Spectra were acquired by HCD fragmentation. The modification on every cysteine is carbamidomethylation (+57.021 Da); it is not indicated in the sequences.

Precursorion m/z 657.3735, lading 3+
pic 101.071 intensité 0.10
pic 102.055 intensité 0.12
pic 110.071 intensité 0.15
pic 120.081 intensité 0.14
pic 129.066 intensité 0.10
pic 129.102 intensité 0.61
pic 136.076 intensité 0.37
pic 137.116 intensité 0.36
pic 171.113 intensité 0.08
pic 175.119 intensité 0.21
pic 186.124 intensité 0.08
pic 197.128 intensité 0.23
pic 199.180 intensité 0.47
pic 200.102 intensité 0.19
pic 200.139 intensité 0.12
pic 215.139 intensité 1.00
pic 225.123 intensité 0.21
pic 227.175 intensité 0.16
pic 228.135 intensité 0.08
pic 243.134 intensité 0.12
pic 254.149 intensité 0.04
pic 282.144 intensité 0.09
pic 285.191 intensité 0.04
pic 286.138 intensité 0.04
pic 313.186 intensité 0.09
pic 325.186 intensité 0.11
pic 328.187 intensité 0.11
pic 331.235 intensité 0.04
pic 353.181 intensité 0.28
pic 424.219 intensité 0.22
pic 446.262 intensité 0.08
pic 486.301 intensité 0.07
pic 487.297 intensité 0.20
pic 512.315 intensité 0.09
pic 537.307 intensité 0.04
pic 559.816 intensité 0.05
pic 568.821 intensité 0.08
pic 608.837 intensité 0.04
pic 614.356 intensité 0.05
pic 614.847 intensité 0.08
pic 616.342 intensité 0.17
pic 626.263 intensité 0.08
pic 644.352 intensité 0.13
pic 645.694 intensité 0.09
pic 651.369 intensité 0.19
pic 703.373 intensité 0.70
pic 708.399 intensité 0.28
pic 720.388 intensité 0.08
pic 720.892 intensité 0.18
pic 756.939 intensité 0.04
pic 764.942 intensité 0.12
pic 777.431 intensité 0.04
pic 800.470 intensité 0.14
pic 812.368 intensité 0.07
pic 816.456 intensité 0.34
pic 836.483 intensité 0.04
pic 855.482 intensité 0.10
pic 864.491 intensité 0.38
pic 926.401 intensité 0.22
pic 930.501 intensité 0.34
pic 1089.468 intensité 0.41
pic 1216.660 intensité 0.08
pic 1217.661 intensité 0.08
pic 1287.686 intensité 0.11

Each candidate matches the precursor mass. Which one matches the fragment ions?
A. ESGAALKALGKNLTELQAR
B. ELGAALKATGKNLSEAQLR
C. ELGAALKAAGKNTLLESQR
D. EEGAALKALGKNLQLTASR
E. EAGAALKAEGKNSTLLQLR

Option B: ELGAALKATGKNLSEAQLR. Matches among the b and y ions: 3 for A, 16 for B, 10 for C, 1 for D and 1 for E.

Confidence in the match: 99%
Peak labels:
y1 175.119
y4 487.297
y5 616.342
y6 703.373
y7 816.456
y8 930.501
y11 1216.660
y11++ 608.837
y12 1287.686
y12++ 644.352
y13++ 708.399
y14++ 764.942
y15++ 800.470
y17++ 864.491
y18+++ 614.356
b2 243.134
b9 855.482
b2-H2O 225.123
b3-H2O 282.144
b4-H2O 353.181
b5-H2O 424.219
b6-H2O 537.307
b12-H2O++ 568.821
a1 102.055
a2 215.139
precursor-H2O+++ 651.369
internal GA 129.066
internal LG 171.113
internal GK 186.124
internal AQ 200.102
internal KA 200.139
internal NL 228.135
internal AQL 313.186
imm Q 101.071
y11 isotope 1217.661